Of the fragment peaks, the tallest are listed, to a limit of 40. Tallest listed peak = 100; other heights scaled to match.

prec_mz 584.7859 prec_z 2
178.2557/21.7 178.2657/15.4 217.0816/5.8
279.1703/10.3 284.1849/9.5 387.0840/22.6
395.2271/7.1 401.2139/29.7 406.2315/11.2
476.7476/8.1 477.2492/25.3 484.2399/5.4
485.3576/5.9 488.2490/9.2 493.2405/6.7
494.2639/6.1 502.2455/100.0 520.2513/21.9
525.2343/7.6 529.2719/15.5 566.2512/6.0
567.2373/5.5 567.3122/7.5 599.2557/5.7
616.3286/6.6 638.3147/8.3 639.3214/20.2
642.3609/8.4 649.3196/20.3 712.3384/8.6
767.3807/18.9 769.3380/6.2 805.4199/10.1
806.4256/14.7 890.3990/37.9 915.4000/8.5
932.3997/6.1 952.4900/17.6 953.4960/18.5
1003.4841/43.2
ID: SEFRPSGELF - confident
Modified residues: none
Molecular formula: C53H77N13O17
Calculated mass: 1167.5560 Da
Matched intensity: 49%
Bonds covered: 5 of 9
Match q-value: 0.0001
Protein: Serine/threonine-protein kinase N1 (PKN1, Q16512)
Measured neutral mass: 1167.557 Da
Ions assigned:
178.2557/21.7 [n/a] 178.2657/15.4 [n/a] 217.0816/5.8 [b2]
279.1703/10.3 [y2] 284.1849/9.5 [n/a] 387.0840/22.6 [n/a]
395.2271/7.1 [n/a] 401.2139/29.7 [n/a] 406.2315/11.2 [n/a]
476.7476/8.1 [y8 2+] 477.2492/25.3 [n/a] 484.2399/5.4 [int. PSGEL]
485.3576/5.9 [n/a] 488.2490/9.2 [n/a] 493.2405/6.7 [b9-H2O 2+]
494.2639/6.1 [n/a] 502.2455/100.0 [b9 2+] 520.2513/21.9 [b4]
525.2343/7.6 [n/a] 529.2719/15.5 [n/a] 566.2512/6.0 [n/a]
567.2373/5.5 [n/a] 567.3122/7.5 [n/a] 599.2557/5.7 [n/a]
616.3286/6.6 [n/a] 638.3147/8.3 [n/a] 639.3214/20.2 [n/a]
642.3609/8.4 [n/a] 649.3196/20.3 [y6] 712.3384/8.6 [n/a]
767.3807/18.9 [n/a] 769.3380/6.2 [n/a] 805.4199/10.1 [y7]
806.4256/14.7 [n/a] 890.3990/37.9 [b8] 915.4000/8.5 [n/a]
932.3997/6.1 [n/a] 952.4900/17.6 [y8] 953.4960/18.5 [y8 isotope]
1003.4841/43.2 [b9]
Looks chimeric with: DVFYLQPER (2+), giving y3 = 401.2139, b4 = 525.2343, y4 = 529.2719, b5 = 638.3147, y5 = 642.3609

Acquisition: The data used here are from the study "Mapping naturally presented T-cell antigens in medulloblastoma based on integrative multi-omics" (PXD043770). Sample organism: Homo sapiens. Proteolytic digestion was not part of the sample preparation. Acquired on Orbitrap Fusion Lumos with CID.